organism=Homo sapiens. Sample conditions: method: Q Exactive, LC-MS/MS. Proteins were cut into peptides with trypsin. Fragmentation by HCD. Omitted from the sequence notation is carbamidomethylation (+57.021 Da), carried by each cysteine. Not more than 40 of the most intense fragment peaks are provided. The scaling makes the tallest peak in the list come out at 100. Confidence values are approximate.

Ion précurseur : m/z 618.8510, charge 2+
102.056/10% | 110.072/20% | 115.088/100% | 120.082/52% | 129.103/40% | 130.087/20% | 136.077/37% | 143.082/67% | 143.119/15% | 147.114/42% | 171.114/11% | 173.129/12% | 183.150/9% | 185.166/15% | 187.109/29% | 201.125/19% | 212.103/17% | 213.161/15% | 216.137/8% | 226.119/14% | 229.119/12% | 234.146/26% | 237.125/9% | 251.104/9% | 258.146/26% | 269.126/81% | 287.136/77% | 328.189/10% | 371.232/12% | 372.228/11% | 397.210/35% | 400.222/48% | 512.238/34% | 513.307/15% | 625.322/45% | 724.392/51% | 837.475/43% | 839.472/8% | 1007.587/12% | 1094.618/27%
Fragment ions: y1 +K = 147.114; y2 +S = 234.146; y3 +Y = 397.210; y4 +D = 512.238; y5 +L = 625.322; y6 +V = 724.392; y7 +L = 837.475; y9 +GL = 1007.587; y10 +S = 1094.618; b1 +[+43.0058]-V = 143.082; b3 +SG = 287.136; b4 +L = 400.222; b5 +L = 513.307; y1-H2O = 129.103; y1-NH3 = 130.087; y2-H2O = 216.137; b2-H2O = 212.103; b3-H2O = 269.126; a1 = 115.088; a4 = 372.228; internal-GL-CO = 143.119; internal-GL = 171.114; internal-LV-CO = 185.166; internal-LD-CO = 201.125; internal-LV = 213.161; internal-LD = 229.119; internal-YS = 251.104; internal-SGL = 258.146; internal-VLD = 328.189; internal-SGLL = 371.232; immonium Y = 136.077
Candidate: [+43.0058]-VSGLLVLDYSK
Assignment confidence: secure
Modifications: carbamylation on the N-terminus
Formula: C56H93N13O18
Mass error: +9.1 ppm
From protein: Carbamoyl-phosphate synthase [ammonia], mitochondrial (CPS1, P31327)
Protein positions: 128-138
Order taken from the database: none